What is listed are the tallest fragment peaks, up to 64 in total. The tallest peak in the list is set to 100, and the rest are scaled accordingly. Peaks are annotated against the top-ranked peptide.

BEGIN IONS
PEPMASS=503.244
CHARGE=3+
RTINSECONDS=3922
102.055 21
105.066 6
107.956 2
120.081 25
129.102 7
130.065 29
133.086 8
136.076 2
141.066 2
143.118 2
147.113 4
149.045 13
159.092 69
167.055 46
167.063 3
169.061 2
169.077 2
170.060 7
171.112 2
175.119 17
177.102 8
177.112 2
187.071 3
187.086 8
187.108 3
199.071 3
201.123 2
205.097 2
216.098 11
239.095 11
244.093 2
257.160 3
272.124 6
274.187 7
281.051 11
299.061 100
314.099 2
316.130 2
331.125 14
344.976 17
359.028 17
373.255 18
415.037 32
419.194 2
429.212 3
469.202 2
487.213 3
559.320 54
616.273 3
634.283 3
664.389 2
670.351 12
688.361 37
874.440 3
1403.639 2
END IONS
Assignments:
175.119  y1 +R
274.187  y2 +V
373.255  y3 +V
559.320  y5 +GE
688.361  y6 +E
874.440  y7 +W
216.098  b2 +SQ
331.125  b3 +D
487.213  b5 +VG
634.283  b6 +F
257.160  y2-17
670.351  y6-18
429.212  y7-17^2+
199.071  b2-17
314.099  b3-17
469.202  b5-18
616.273  b6-18
169.061  internal EG-18
177.102  internal GF-28
187.071  internal EG
205.097  internal GF
244.093  internal QD
272.124  internal DVG
316.130  internal WE
419.194  internal DVGF
102.055  imm(E)
120.081  imm(F)
159.092  imm(W)
Suggested sequence: SQDVGFWEGEVVR (0.99)
Elemental formula: C67H98N18O22 | Intensity explained: 50% | Source protein: LIM domain and actin-binding protein 1 (Lima1, Q9ERG0) | Residues: 720-732 | Protein's organism: Mus musculus | Measured neutral mass: 1506.710 Da | Order not shown by the fragments: S1-Q2, V4-G5, G9-E10

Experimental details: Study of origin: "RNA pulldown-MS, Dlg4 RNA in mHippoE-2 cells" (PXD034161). Species: Mus musculus. Sample details: strain: mHippoE-2; material: hippocampal cell line lysate; extract: RNA pulldown, streptavidin-agarose, biotin elution. Proteins were proteolysed with trypsin. Mass spectrometer: Q Exactive HF.